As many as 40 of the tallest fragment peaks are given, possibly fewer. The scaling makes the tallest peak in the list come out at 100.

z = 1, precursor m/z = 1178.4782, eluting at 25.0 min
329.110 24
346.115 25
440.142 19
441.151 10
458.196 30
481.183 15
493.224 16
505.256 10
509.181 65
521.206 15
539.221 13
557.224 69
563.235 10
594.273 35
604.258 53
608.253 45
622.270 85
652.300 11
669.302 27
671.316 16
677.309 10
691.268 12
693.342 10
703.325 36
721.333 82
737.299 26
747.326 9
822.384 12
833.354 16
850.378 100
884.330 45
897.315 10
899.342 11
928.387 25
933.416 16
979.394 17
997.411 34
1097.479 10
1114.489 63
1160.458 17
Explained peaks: 329.110 = y2, 557.224 = y4, 928.387 = y7, 509.181 = b4, 622.270 = b5, 721.333 = b6, 850.378 = b7, 997.411 = b8, 440.142 = y3-H2O, 493.224 = y4-CH4SO, 539.221 = y4-H2O, 652.300 = y5-H2O, 604.258 = b5-H2O, 703.325 = b6-H2O, 933.416 = b8-CH4SO, 979.394 = b8-H2O, 481.183 = a4, 594.273 = a5, 693.342 = a6, 822.384 = a7, 1114.489 = precursor-CH4SO, 1160.458 = precursor-H2O, 441.151 = y3-H2O M+1
Top hit: YSEEIVEM[+15.9949]Y (99%)
PTMs: oxidation on M8 | Error: -11.9 ppm | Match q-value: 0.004 | From protein: Myosin-9 (MYH9, P35579) | Position in protein: 130-138 | Species: Homo sapiens

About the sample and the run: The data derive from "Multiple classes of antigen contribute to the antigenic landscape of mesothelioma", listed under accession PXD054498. Organism: Homo sapiens. Protease treatment was omitted before the peptides were measured. The instrument in this experiment was Bruker Daltonics timsTOF series.